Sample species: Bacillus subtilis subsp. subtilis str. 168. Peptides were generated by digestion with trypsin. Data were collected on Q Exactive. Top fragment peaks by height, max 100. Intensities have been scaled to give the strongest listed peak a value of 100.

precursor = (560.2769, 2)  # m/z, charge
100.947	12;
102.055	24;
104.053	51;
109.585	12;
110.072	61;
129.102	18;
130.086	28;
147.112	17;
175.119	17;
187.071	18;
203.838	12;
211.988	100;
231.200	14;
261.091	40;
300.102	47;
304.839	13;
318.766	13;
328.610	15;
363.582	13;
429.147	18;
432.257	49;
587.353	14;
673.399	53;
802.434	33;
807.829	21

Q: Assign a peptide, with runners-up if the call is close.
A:
1. EGMELQGTVR (confidence 0.99)

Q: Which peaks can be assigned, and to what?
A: y_6 (673.399); imm(M) (104.053); y_4 (432.257); b_3-H2O (300.102); internal ME (261.091); y_7 (802.434); a_1 (102.055); b_2 (187.071); b_4-H2O (429.147); y_1 (175.119)

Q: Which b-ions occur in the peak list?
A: b2.

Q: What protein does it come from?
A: Uncharacterized protein YdcI (ydcI, O31489), residues 648 to 657.

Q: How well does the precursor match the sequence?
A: The expected m/z is 560.2768, making the error +0.2 ppm.

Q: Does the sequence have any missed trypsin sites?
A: None were missed.